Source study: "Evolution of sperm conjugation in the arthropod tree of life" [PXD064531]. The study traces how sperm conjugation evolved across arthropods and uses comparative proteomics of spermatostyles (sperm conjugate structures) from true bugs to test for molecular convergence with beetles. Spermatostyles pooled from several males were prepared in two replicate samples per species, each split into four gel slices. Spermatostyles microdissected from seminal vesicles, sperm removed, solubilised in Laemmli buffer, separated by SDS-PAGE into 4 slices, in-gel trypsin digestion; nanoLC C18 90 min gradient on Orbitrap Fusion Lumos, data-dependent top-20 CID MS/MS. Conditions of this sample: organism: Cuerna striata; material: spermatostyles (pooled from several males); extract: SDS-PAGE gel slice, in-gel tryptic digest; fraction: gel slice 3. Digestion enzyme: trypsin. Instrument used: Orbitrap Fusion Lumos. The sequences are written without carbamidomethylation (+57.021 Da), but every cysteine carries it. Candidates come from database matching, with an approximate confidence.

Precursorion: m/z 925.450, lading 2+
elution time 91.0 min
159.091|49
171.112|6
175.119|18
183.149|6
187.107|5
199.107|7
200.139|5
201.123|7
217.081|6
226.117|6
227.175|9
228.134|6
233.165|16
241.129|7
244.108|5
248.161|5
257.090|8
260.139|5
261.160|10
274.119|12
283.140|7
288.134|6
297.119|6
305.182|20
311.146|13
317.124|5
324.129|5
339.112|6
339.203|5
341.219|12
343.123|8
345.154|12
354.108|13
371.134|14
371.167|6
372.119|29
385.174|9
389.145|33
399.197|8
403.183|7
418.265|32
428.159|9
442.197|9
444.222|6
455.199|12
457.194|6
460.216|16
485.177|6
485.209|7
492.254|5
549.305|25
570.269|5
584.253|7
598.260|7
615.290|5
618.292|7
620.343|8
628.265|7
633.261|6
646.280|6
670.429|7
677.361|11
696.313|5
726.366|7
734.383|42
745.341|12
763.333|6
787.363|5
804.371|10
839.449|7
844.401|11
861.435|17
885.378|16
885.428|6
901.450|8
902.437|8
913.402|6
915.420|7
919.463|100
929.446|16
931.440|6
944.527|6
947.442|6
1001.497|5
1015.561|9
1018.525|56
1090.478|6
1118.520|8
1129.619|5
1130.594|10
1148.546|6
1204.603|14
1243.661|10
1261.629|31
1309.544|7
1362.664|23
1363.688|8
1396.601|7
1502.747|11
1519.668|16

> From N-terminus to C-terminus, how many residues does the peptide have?
The peptide has 18 residues.

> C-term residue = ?
Lysine, written K.

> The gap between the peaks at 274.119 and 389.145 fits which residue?
The separation is 115.026, consistent with aspartate (D) at residue mass 115.027.

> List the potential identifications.
WSDVTGWVGQGGAMLGTK, probability 0.99

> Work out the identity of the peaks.
159.091 (immonium W) | 171.112 (internal-LG) | 201.123 (internal-VT) | 244.108 (internal-GW) | 248.161 (y2) | 274.119 (b2) | 305.182 (y3) | 317.124 (internal-GGAM) | 345.154 (internal-TGW) | 371.134 (b3-H2O) | 389.145 (b3) | 403.183 (internal-SDVT) | 418.265 (y4) | 444.222 (internal-VTGW) | 549.305 (y5) | 620.343 (y6) | 628.265 (b6-H2O) | 646.280 (b6) | 677.361 (y7) | 734.383 (y8) | 901.450 (y10-H2O) | 902.437 (y10-NH3) | 919.463 (y10) | 931.440 (b8) | 1001.497 (y11-NH3) | 1018.525 (y11) | 1204.603 (y12) | 1261.629 (y13) | 1362.664 (y14)

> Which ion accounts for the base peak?
Peak at m/z 919.463, assigned y10: the last 10 residues (GQGGAMLGTK), charge 1+.